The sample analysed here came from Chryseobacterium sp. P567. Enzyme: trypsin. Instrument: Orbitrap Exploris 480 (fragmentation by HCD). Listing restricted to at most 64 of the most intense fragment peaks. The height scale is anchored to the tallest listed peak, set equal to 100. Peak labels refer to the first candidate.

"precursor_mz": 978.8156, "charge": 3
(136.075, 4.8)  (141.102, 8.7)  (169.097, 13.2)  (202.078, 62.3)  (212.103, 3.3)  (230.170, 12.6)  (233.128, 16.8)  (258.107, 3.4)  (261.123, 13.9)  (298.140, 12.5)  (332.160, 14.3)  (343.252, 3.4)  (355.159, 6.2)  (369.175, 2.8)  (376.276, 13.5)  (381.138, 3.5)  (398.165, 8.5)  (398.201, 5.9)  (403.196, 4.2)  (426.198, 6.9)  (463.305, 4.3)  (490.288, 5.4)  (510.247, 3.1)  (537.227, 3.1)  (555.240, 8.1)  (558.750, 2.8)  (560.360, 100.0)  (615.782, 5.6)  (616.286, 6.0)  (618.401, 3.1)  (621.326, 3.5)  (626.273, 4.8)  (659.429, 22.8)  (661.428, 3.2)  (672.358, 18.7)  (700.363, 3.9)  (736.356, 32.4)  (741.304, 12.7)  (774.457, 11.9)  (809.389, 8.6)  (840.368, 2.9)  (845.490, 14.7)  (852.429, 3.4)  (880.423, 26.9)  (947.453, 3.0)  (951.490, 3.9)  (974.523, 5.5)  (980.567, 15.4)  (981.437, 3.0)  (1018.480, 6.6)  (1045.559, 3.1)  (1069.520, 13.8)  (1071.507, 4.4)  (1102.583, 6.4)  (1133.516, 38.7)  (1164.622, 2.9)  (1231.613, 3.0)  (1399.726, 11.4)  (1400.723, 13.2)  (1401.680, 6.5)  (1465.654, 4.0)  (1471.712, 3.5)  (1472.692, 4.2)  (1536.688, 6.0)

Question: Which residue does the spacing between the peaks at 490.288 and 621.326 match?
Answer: Gap 131.038: methionine (M), residue mass 131.040.

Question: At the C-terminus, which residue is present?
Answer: Residue: lysine (K).

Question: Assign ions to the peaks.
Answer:
376.276  y1
463.305  y2
560.360  y3
659.429  y4
774.457  y5
845.490  y6
974.523  y7
1045.559  y8
1102.583  y9
1231.613  y10
1399.726  y12
700.363  y12 2+
343.252  b1
490.288  b2
621.326  b3
736.356  b4
947.453  b6
1018.480  b7
1133.516  b8
672.358  b4-CH4SO
1069.520  b8-CH4SO
1471.712  b12-CH4SO
141.102  internal-AP-CO
169.097  internal-AP
212.103  internal-PN
233.128  internal-PY-CO
258.107  internal-AEG
261.123  internal-PY
298.140  internal-PAE
332.160  internal-PYA
355.159  internal-PAEG
369.175  internal-APAE
398.165  internal-DPNA
403.196  internal-PYAA
426.198  internal-PAEGA
555.240  internal-PAEGAE
136.075  immonium Y
230.170  intact tag
1400.723  y12 isotope

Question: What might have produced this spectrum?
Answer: (tmt)-LM(ox)MDPNADPYAAPAEGAEADVPSK(tmt) - 95%